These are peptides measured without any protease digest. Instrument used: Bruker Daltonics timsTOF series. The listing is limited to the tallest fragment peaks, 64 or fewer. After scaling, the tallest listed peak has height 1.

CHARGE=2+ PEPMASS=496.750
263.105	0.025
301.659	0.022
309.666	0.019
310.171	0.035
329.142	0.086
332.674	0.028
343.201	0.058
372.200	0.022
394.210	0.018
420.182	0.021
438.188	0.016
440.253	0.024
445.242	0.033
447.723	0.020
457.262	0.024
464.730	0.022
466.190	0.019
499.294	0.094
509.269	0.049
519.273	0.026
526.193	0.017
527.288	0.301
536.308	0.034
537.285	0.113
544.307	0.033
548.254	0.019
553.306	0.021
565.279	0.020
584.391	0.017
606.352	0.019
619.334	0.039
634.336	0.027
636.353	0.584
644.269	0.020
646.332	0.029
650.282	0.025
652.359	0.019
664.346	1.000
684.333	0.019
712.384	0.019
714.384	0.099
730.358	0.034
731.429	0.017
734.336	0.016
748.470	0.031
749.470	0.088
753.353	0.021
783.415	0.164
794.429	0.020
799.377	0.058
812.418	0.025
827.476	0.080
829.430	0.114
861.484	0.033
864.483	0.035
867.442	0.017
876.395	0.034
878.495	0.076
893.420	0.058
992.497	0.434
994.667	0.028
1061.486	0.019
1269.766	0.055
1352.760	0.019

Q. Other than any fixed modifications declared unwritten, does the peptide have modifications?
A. None to report.

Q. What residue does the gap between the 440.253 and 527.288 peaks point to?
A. The match is serine (S): gap 87.035, residue mass 87.032.

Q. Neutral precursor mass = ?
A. A neutral mass of 991.485 Da follows from (m/z − 1.00728) × 2.

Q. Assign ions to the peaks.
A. {"329.142": "y2", "332.674": "b6++", "343.201": "b3", "440.253": "b4", "466.190": "y3", "499.294": "a5", "509.269": "b5-H2O", "527.288": "b5", "636.353": "a6", "646.332": "b6-H2O", "650.282": "y5", "664.346": "b6", "876.395": "y7-NH3", "893.420": "y7"}

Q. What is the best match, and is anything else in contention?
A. VSRPSHFY
ID confidence: 99%
Other possibilities: n/a

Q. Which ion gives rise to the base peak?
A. The ion observed at m/z 664.346 is b6. It represents the first 6 residues (VSRPSH), charge 1+.

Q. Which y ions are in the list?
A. y2, y3, y5 and y7.

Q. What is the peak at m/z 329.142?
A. The ion observed at m/z 329.142 is y2. It represents the last 2 residues (FY), charge 1+.